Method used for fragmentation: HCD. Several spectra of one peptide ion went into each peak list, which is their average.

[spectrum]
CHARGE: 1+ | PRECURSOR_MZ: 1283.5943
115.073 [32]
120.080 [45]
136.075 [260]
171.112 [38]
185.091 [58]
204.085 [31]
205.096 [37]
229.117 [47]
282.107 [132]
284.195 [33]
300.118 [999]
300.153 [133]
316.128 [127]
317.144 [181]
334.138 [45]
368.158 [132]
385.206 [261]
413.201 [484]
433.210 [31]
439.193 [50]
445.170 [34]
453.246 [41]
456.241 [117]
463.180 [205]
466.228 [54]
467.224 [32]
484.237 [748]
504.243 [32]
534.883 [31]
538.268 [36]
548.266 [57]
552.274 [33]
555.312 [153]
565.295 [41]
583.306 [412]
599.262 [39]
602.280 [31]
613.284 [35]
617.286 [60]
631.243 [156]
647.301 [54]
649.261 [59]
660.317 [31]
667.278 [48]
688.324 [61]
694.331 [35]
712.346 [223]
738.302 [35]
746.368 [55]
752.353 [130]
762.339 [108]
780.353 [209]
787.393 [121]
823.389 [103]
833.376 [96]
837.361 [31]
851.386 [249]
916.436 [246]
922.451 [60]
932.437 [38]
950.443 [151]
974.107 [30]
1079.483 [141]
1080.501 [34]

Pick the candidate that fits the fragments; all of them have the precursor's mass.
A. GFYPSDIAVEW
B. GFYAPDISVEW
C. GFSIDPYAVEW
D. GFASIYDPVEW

Option A, GFYPSDIAVEW. b and y ions that find a matching peak: 11 for A, 9 for B, 9 for C and 6 for D.

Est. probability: 99%
Interpreted peaks:
- 120.080: imm. F
- 136.075: imm. Y
- 205.096: b2
- 282.107: internal-PSD-H2O
- 284.195: internal-IAV
- 300.118: internal-PSD
- 300.153: internal-DIA
- 316.128: y2-H2O
- 334.138: y2
- 368.158: b3
- 413.201: internal-PSDI
- 433.210: y3
- 463.180: internal-YPSD
- 484.237: internal-PSDIA
- 504.243: y4
- 583.306: internal-PSDIAV
- 649.261: b6-H2O
- 667.278: b6
- 752.353: a7
- 762.339: b7-H2O
- 780.353: b7
- 823.389: a8
- 833.376: b8-H2O
- 851.386: b8
- 916.436: y8
- 922.451: a9
- 932.437: b9-H2O
- 950.443: b9
- 1079.483: b10
- 1080.501: b10 iso1